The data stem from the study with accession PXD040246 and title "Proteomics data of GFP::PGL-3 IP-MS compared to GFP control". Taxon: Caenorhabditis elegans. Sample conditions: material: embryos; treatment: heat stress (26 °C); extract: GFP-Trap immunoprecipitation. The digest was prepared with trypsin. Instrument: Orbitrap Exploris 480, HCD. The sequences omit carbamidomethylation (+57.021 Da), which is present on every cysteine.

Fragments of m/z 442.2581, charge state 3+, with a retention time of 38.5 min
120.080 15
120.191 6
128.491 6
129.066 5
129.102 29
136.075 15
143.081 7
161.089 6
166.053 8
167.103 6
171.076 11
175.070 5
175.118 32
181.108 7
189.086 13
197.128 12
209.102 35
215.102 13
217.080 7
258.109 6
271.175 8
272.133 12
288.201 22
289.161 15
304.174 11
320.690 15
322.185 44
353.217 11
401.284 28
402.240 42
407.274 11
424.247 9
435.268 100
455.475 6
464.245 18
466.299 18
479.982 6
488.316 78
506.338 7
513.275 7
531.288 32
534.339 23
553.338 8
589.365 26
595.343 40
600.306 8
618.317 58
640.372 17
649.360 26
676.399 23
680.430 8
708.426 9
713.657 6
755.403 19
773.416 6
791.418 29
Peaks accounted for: 161.089 -> internal ST-28; 171.076 -> internal ST-18; 175.118 -> y1; 181.108 -> a2; 189.086 -> internal ST; 209.102 -> b2; 215.102 -> internal VD; 271.175 -> y2-17; 288.201 -> y2; 304.174 -> b3-18; 322.185 -> b3; 401.284 -> y3; 407.274 -> a4; 435.268 -> b4; 488.316 -> y4; 506.338 -> a5; 534.339 -> b5; 589.365 -> y5; 649.360 -> b6; 676.399 -> y6; 773.416 -> y7-18; 791.418 -> y7
Candidate peptides:
- HALIVDSTSLIR: high
Elemental formula: C58H101N17O18
Calculated monoisotopic mass: 1323.7510 Da
Precursor error: +1.1 ppm
Matched intensity: 53%
Cleavages seen: 10 of 11
Taxon: Caenorhabditis elegans